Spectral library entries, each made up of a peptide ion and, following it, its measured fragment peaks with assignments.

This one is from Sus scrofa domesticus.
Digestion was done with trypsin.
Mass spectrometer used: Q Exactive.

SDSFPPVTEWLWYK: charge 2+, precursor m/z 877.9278
101.07	78	?
102.06	88	imm. E
110.07	269	?
116.07	57	?
120.08	999	imm. F
126.06	72	?
129.07	80	?
129.10	521	y1-H2O
130.07	101	?
130.09	222	y1-NH3
136.08	544	imm. Y
143.12	87	?
147.08	54	?
147.11	360	y1
157.06	106	?
159.09	342	imm. W
169.10	76	?
169.13	311	internal PV-CO
173.13	73	internal VT-CO
175.07	144	a2
175.12	157	?
183.11	71	internal VT-H2O
185.09	63	?
185.17	80	?
187.14	66	?
195.11	55	internal PP
197.13	186	internal PV
199.18	77	?
201.12	98	internal VT
203.07	737	b2
207.11	258	internal SF-CO
212.10	62	?
215.14	74	?
217.13	81	internal FP-CO
227.18	75	?
229.12	60	?
235.11	61	internal SF
240.10	100	?
245.13	58	internal FP
251.15	55	?
254.15	54	?
258.11	84	?
272.09	967	b3-H2O
290.10	602	b3
292.17	55	y2-H2O
294.18	294	internal PPV
298.18	98	internal PVT
300.12	101	?
300.17	91	internal WL
310.18	431	y2
322.15	96	?
369.14	56	?
373.15	82	?
377.22	74	?
387.15	68	?
391.16	251	?
395.23	142	?
409.17	58	?
417.18	133	internal TEW
419.15	85	b4-H2O
427.22	128	internal PVTE
429.21	58	internal EWL
463.23	92	internal LWY
496.25	311	y3
512.27	55	?
524.27	306	internal PPVTE
530.26	112	internal TEWL
553.27	191	?
585.30	59	?
607.29	86	?
609.34	214	y4
611.32	192	y9++
613.30	98	internal PVTEW
638.35	80	?
659.84	835	y10++
666.36	93	?
682.35	159	?
692.34	55	?
710.35	291	internal PPVTEW
716.33	61	?
726.39	156	internal PVTEWL
727.38	58	?
789.17	60	?
795.43	322	?
797.42	82	?
823.43	379	?
860.41	70	?
912.45	73	?
924.45	76	?
981.50	84	?
1009.51	221	?
1025.51	360	y7
1124.58	130	y8
1125.57	61	?
1144.57	83	?
1172.56	70	?
1221.63	422	y9
1223.61	76	?
1318.68	484	y10
1320.70	125	?
ID confidence: 99%

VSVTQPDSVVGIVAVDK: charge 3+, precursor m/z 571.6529
100.11	83	?
101.07	186	imm. Q
102.06	117	?
103.05	40	?
110.07	275	?
115.09	51	?
120.08	986	?
129.07	128	?
129.10	788	y1-H2O
130.09	214	y1-NH3
136.08	999	?
141.10	132	?
143.12	133	?
147.11	302	y1
155.12	35	?
157.06	31	?
157.10	68	?
157.13	139	?
159.09	45	?
159.11	142	a2
163.45	61	?
163.46	50	?
169.10	43	b2-H2O
169.13	42	?
171.11	61	?
171.15	55	?
173.13	190	?
175.12	130	?
182.13	33	?
183.11	169	?
183.15	53	?
185.16	127	?
187.11	272	b2
195.08	42	?
197.13	50	?
199.18	43	?
200.14	62	?
201.12	342	?
203.15	45	?
207.11	36	?
210.02	42	?
211.11	32	?
211.14	46	?
212.10	74	?
213.09	292	?
215.14	185	?
226.12	52	?
226.15	61	?
227.18	42	?
228.13	125	?
229.12	48	?
230.11	174	?
233.17	52	?
235.11	64	?
242.15	41	?
243.13	210	?
244.17	329	?
255.14	41	?
260.20	49	?
262.14	178	y2
268.17	117	b3-H2O
270.15	33	?
270.18	256	internal VGI
277.12	41	?
282.11	128	internal PDS-H2O
296.20	44	?
300.12	66	internal PDS
311.17	43	?
327.17	39	internal TQP
329.15	295	?
341.22	223	internal GIVA
341.26	35	?
361.21	147	y3
381.18	132	?
387.23	42	b4
398.20	40	?
401.18	172	?
432.24	174	y4
440.28	62	?
444.28	52	?
458.20	52	?
476.15	39	?
497.27	127	b5-H2O
498.26	65	b5-NH3
508.26	49	?
514.26	166	?
515.28	68	b5
531.31	165	y5
549.30	39	?
556.86	40	?
563.28	53	?
644.31	48	?
644.40	49	y6
685.60	42	?
701.42	440	y7
743.37	46	?
785.46	46	?
800.48	202	y8
814.38	43	b8
1230.00	46	?
ID confidence: 99%

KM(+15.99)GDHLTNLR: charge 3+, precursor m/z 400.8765
101.07	53	?
102.06	47	?
104.02	55	?
110.07	916	imm. H
112.08	30	?
112.09	31	imm. R-NH3
115.09	58	?
116.07	43	?
120.08	185	?
127.09	35	?
129.07	28	?
129.10	696	?
130.03	29	?
130.09	132	?
131.08	44	?
136.08	180	?
141.10	29	?
145.10	33	?
147.11	146	?
155.08	53	?
156.08	29	?
158.09	118	y1-NH3
159.08	32	?
163.42	47	?
171.15	50	?
173.09	88	?
173.13	117	?
175.11	29	?
175.12	536	y1
185.16	159	?
186.12	39	?
187.11	30	?
187.14	53	?
195.11	29	?
199.18	50	?
200.14	35	?
201.12	51	?
203.10	29	?
203.15	36	?
207.11	41	?
213.16	34	?
216.10	58	?
227.18	29	?
228.13	42	?
235.12	86	?
238.62	45	?
240.14	35	?
244.17	50	?
246.13	39	?
247.13	54	?
251.15	32	?
270.62	159	?
271.18	51	y2-NH3
272.17	45	?
279.13	195	?
288.20	126	y2
293.12	118	b5++
303.67	32	?
306.15	48	?
310.11	35	internal GDH
311.18	39	?
322.19	30	?
327.68	49	?
328.21	48	?
331.20	32	?
336.68	28	?
344.24	41	?
367.16	31	?
373.87	28	?
374.20	32	?
377.22	149	y6++
383.20	40	?
384.19	111	b4-CH4SO
393.15	49	?
402.96	29	?
413.21	28	?
418.99	999	?
431.16	39	b4-NH3
441.29	47	?
457.15	35	internal M(+15.99)GDH
459.27	102	?
463.25	114	y8++
463.74	30	?
486.26	39	y4-NH3
495.76	112	?
503.29	766	y4
504.22	42	?
504.76	190	?
521.25	169	?
528.32	204	?
568.22	38	b5-NH3
572.36	37	?
585.24	124	b5
588.31	114	?
598.36	50	y5-H2O
602.35	33	?
616.38	383	y5
627.39	96	?
653.66	43	?
753.43	35	y6
ID confidence: 99%

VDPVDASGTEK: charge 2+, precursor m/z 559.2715
101.07	209	?
102.06	153	imm. E
110.07	153	?
112.09	50	?
113.07	82	?
115.09	30	?
119.08	41	?
120.08	86	?
129.07	108	?
129.10	951	y1-H2O
130.09	166	y1-NH3
131.08	33	?
131.12	92	?
136.08	161	?
141.07	78	?
141.10	29	?
143.12	84	?
147.11	267	y1
157.10	36	?
158.09	88	?
159.08	82	?
163.42	39	?
169.10	193	?
169.13	823	?
171.11	25	?
173.13	172	?
175.12	338	?
178.05	25	?
183.11	39	?
185.09	101	?
185.17	47	?
186.09	96	?
186.12	44	?
187.07	28	?
187.11	239	a2
187.14	47	?
195.08	44	?
197.13	259	?
198.09	42	?
200.10	39	?
201.12	138	?
203.15	31	?
213.09	89	?
215.10	174	b2
215.14	34	?
226.12	39	?
230.11	40	?
230.15	113	?
234.15	25	?
240.10	33	?
240.14	92	?
242.15	85	?
248.16	110	?
252.14	33	?
258.15	84	y2-H2O
259.10	26	?
272.16	37	?
281.13	30	?
288.20	27	?
290.15	35	?
299.13	30	?
312.16	176	b3
328.20	48	?
331.20	251	?
345.20	42	?
361.25	33	?
364.16	29	?
382.17	31	?
383.19	37	internal PVDA
416.21	27	y4-H2O
434.23	92	y4
444.27	38	?
446.22	39	?
452.22	285	y9++
459.29	36	?
470.23	50	?
503.24	25	y5-H2O
505.27	26	?
515.33	96	?
521.26	171	y5
542.33	48	?
551.29	27	?
592.29	267	y6
634.30	26	?
640.35	44	?
644.38	26	?
653.66	32	?
662.31	35	?
689.31	115	y7-H2O
707.32	999	y7
784.45	32	?
790.43	87	?
792.44	28	?
806.39	327	y8
838.38	28	?
858.43	38	?
903.44	305	y9
946.54	34	?
1018.44	31	?
1046.91	27	?
ID confidence: 99%